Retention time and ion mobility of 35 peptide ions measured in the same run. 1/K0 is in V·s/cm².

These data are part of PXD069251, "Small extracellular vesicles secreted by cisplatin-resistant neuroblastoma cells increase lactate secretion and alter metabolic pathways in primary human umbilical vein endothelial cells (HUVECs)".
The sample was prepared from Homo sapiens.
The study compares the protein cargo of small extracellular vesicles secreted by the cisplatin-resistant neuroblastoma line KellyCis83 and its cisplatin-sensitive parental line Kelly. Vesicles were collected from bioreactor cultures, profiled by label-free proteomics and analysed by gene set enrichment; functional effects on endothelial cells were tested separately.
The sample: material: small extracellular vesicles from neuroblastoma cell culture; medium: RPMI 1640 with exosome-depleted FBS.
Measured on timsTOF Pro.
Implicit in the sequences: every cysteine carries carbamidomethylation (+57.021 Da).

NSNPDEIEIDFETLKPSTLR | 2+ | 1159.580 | 42.2 min | 1.296
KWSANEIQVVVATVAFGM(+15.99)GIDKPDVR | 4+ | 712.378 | 49.8 min | 0.974
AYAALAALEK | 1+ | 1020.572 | 29.6 min | 1.144
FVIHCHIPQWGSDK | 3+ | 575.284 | 26.8 min | 0.822
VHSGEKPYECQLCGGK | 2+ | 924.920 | 10.9 min | 1.077
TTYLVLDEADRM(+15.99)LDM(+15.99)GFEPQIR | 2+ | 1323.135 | 44.1 min | 1.321
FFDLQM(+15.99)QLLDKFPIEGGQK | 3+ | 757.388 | 49.2 min | 0.919
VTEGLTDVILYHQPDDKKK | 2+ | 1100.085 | 26.4 min | 1.201
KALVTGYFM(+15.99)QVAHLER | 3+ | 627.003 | 31.9 min | 0.903
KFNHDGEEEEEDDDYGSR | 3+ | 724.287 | 10.6 min | 0.875
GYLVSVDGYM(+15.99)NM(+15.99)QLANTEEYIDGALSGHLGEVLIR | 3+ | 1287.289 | 58.0 min | 1.191
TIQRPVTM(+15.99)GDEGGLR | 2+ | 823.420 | 14.9 min | 1.045
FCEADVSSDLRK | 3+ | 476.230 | 19.8 min | 0.787
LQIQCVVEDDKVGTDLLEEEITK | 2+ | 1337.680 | 47.3 min | 1.305
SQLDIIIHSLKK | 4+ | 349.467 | 32.4 min | 0.696
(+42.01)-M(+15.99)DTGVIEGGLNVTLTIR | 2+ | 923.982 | 58.8 min | 1.208
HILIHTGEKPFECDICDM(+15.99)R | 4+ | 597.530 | 23.1 min | 0.888
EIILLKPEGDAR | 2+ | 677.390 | 26.0 min | 0.977
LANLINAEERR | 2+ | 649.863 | 18.9 min | 0.958
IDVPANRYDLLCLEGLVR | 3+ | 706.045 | 47.4 min | 0.893
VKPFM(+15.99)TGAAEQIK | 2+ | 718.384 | 17.3 min | 0.977
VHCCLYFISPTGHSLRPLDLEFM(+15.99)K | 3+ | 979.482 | 40.2 min | 1.038
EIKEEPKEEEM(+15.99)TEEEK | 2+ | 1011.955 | 9.8 min | 1.127
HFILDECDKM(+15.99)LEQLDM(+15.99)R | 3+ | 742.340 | 31.8 min | 0.910
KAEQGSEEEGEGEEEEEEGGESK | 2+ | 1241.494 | 9.9 min | 1.154
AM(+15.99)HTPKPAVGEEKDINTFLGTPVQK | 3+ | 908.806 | 25.7 min | 0.986
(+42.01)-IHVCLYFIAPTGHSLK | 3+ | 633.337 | 43.3 min | 0.904
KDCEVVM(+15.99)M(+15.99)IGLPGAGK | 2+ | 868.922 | 26.3 min | 1.076
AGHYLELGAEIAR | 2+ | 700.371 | 27.7 min | 0.987
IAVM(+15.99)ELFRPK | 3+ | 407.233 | 28.1 min | 0.735
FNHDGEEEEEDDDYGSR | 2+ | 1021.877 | 12.5 min | 1.098
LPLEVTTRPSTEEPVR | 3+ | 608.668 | 25.2 min | 0.867
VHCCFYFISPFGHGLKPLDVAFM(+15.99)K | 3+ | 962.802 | 45.5 min | 1.037
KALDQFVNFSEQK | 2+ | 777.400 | 28.8 min | 1.021
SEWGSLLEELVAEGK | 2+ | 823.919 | 55.4 min | 1.046